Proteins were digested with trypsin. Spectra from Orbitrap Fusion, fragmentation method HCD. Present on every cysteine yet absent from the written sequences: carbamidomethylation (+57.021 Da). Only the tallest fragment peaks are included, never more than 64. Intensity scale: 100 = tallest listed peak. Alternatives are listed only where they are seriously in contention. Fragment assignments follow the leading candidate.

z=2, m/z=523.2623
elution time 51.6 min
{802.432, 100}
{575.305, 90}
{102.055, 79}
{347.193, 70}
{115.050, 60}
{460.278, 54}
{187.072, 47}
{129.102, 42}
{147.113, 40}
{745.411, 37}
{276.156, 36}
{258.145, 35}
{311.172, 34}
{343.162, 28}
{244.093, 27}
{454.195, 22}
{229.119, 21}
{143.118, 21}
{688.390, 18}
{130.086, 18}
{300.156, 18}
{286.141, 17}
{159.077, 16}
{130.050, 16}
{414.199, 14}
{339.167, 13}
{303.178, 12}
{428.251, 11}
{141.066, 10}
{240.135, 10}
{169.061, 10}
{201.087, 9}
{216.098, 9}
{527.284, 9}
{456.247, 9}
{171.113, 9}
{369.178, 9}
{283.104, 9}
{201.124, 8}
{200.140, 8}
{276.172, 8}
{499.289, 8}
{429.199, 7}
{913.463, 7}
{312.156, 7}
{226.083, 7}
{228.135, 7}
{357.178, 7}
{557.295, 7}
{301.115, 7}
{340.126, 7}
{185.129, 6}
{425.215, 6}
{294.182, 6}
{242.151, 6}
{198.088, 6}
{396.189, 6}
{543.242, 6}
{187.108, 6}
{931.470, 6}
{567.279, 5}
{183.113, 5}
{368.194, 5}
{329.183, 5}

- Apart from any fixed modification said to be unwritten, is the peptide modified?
  No, there is none to report.

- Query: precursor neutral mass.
  1044.510 Da [(m/z − 1.00728) × 2].

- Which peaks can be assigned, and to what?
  {"102.055": "immonium E", "115.050": "b2", "129.102": "y1-H2O", "130.086": "y1-NH3", "143.118": "internal GI-CO", "147.113": "y1", "159.077": "internal GE-CO", "169.061": "internal GE-H2O", "171.113": "internal GI", "185.129": "internal LA", "187.072": "internal GE", "201.087": "internal AE", "201.124": "internal ID-CO", "216.098": "a3", "226.083": "b3-H2O", "228.135": "internal GGI", "229.119": "internal ID", "244.093": "b3", "258.145": "y2-H2O", "276.156": "y2", "283.104": "b4-H2O", "286.141": "internal GID", "300.156": "internal DLA", "301.115": "b4", "329.183": "y3-H2O", "340.126": "b5-H2O", "343.162": "internal GGID", "347.193": "y3", "357.178": "internal EGGI", "429.199": "internal DLAE", "460.278": "y4", "557.295": "y5-H2O", "575.305": "y5", "688.390": "y6", "745.411": "y7", "802.432": "y8", "913.463": "y9-H2O", "931.470": "y9"}

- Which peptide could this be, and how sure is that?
  1. GGEGGIDLAEK	99%

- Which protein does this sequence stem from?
  Formate--tetrahydrofolate ligase (fhs, Q8RHF4), residues 400 to 410.

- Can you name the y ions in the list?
  y1, y2, y3, y4, y5, y6, y7, y8 and y9.

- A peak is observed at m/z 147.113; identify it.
  At m/z 147.113 the ion is y1, which denotes the last residue (K), charge 1+.

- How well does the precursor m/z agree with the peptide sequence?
  The mass error is +1.2 ppm, as the calculated m/z is 523.2617.